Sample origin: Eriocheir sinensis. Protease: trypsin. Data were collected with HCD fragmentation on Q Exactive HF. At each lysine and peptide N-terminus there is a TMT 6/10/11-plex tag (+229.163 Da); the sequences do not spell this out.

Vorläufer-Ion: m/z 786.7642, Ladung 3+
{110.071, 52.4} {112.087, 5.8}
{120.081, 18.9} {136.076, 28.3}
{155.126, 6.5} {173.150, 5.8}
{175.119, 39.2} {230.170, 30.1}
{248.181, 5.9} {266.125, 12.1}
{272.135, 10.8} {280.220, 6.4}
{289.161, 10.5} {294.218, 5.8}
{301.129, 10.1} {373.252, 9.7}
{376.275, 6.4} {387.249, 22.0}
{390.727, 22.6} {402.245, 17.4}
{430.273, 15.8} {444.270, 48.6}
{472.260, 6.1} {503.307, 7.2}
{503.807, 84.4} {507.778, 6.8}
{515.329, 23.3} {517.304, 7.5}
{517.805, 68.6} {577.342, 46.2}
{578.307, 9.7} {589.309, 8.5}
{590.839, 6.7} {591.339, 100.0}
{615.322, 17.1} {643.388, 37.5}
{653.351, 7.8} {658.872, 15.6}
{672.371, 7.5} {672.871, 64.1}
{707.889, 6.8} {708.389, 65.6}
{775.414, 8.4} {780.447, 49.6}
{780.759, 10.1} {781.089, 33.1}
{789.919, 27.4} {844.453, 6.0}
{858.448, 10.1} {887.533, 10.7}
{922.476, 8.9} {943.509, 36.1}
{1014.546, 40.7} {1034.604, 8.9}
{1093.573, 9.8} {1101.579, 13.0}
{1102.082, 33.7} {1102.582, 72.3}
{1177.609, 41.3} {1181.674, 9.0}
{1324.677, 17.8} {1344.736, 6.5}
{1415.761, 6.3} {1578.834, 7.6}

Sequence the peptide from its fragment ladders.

Given a precursor m/z of 786.7642 and a charge of 3+, the neutral mass equals 2357.271 Da.

y series, read from the C-terminus, beginning at water plus a proton (19.018):
y1 175.119: +156.101 = R
y2 289.161: +114.042 = N
y3 402.245: +113.084 = L/I
y4 515.329: +113.084 = L/I
y5 643.388: +128.059 = Q
y6 780.447: +137.059 = H
y7 943.509: +163.062 = Y
y8 1014.546: +71.037 = A
y9 1177.609: +163.063 = Y
y10 1324.677: +147.068 = F
Between the last y ion and the whole peptide (MH+): 1033.60 = a gap (residues unknown)

b series, N-terminal end first, starting from the mass of a proton (1.007):
b? 887.533: +886.526 = a gap (residues unknown)
b? 1034.604: +147.071 = F
b? 1181.674: +147.070 = F
b? 1344.736: +163.062 = Y
b? 1415.761: +71.025 = A
b? 1578.834: +163.073 = Y

The steps fix [886.526]FFYAYHQLLNR, where a mass stands for residues that they leave open. Mass does not tell L from I, so L stands for either.

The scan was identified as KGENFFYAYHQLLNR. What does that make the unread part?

The gap of 886.526 is (tmt)-K(tmt)GEN, calculated 886.528.
Peptide mass: 2357.269 Da (calculated).

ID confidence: almost certain
Peak labels:
- y1, 175.119
- y2, 289.161
- y3, 402.245
- y4, 515.329
- y5, 643.388
- y6, 780.447
- y6 2+, 390.727
- y7, 943.509
- y7 2+, 472.260
- y8, 1014.546
- y8 2+, 507.778
- y9, 1177.609
- y9 2+, 589.309
- y10, 1324.677
- b1 2+, 294.218
- b3 2+, 387.249
- b4, 887.533
- b4 2+, 444.270
- b5, 1034.604
- b5 2+, 517.805
- b6, 1181.674
- b6 2+, 591.339
- b7, 1344.736
- b7 2+, 672.871
- b8, 1415.761
- b8 2+, 708.389
- b9, 1578.834
- b9 2+, 789.919
- b10 2+, 858.448
- b11 2+, 922.476
- y2-NH3, 272.135
- precursor-H2O 3+, 780.759
- precursor-NH3 3+, 781.089
- internal HQ, 266.125
- internal YH, 301.129
- immonium H, 110.071
- immonium R-NH3, 112.087
- immonium F, 120.081
- immonium Y, 136.076
- whole tag, 230.170